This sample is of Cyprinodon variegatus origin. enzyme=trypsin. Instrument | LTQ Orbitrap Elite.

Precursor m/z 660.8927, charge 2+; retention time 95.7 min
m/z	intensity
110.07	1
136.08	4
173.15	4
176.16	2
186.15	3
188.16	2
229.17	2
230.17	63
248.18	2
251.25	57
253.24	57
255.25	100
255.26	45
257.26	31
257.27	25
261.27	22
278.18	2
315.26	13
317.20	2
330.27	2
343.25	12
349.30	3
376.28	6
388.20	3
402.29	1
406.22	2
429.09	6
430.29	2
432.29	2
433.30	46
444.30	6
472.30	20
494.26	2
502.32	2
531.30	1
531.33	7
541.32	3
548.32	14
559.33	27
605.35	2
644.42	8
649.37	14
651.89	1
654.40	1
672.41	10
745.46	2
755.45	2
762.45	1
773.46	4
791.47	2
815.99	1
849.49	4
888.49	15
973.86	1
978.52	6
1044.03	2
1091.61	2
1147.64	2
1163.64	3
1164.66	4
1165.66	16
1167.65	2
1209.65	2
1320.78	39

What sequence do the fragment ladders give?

Precursor (2+) at m/z 660.8927: neutral mass 1319.771 Da.

y series, reading in from the C-terminus, initial value water plus a proton (19.018):
y1 376.28: +357.26 = K(+229.16)
y2 433.30: +57.02 = G
y3 548.32: +115.02 = tentatively D
y4 649.37: +101.05 = T
y5 762.45: +113.08 = L/I
y6 849.49: +87.04 = S
y7 978.52: +129.03 = E
The whole peptide (MH+) lies 342.26 above the last y ion, matching L/I with the terminal +229.16

The b ions, taken from the N-terminus, build up from a proton (1.007):
b1 343.25: +342.24 = L/I with the terminal +229.16
b2 472.30: +129.05 = E
b3 559.33: +87.03 = S
b4 672.41: +113.08 = L/I
b5 773.46: +101.05 = T
b6 888.49: +115.03 = tentatively D
Remaining mass between the last b ion and MH+ - H2O: 414.28 = tentatively G + K(+229.16), order unknown

From these steps alone: (+229.16)-LESLT[115.03 Da]GK(+229.16). L = Leu or Ile.

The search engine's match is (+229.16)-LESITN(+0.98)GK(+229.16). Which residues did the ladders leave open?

The gap of 115.03 is N(+0.98), calculated 115.027.
Calculated mass 1319.770 Da; observed 1319.771 Da.

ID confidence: 99%
Peak assignments: 376.28 (y_1) | 433.30 (y_2) | 548.32 (y_3) | 649.37 (y_4) | 762.45 (y_5) | 849.49 (y_6) | 978.52 (y_7) | 343.25 (b_1) | 472.30 (b_2) | 559.33 (b_3) | 672.41 (b_4) | 773.46 (b_5) | 888.49 (b_6) | 531.30 (y_3-NH3) | 541.32 (b_3-H2O) | 654.40 (b_4-H2O) | 755.45 (b_5-H2O) | 315.26 (a_1) | 444.30 (a_2) | 531.33 (a_3) | 644.42 (a_4) | 745.46 (a_5) | 651.89 (prec-H2O^2) | 1320.78 (prec) | 230.17 (cleaved tag)